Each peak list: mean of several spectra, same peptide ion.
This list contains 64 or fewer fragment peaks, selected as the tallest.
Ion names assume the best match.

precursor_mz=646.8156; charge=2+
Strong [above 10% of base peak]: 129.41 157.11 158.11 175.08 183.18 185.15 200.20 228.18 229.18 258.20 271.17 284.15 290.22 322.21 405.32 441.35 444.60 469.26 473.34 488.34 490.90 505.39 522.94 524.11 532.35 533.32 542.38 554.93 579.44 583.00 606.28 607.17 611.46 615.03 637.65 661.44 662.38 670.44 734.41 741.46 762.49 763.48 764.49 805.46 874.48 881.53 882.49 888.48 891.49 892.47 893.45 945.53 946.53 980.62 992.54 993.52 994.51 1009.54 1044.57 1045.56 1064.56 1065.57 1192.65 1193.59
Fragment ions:
y1 175.08
y2 322.21
y3 469.26
y4 606.28
y5 734.41
y6 805.46
y8 1009.54
y8++ 505.39
y9++ 554.93
y10++ 611.46
b2 185.15
b3 284.15
b5 488.34
b7-NH3 670.44
a2 or y1-H2O 157.11
precursor-H2O++ 637.65
y4 isotope 607.17
First choice: ALVGM(ox)AQHFM(ox)R
P(correct): 99%
Elemental formula: C55H89N17O15S2 | From protein: Malate synthase, glyoxysomal (LIP, P49081)

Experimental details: This sample is of Zea mays origin. Frag. method: HCD. Fragment masses are of low resolution, good to about 0.5 m/z.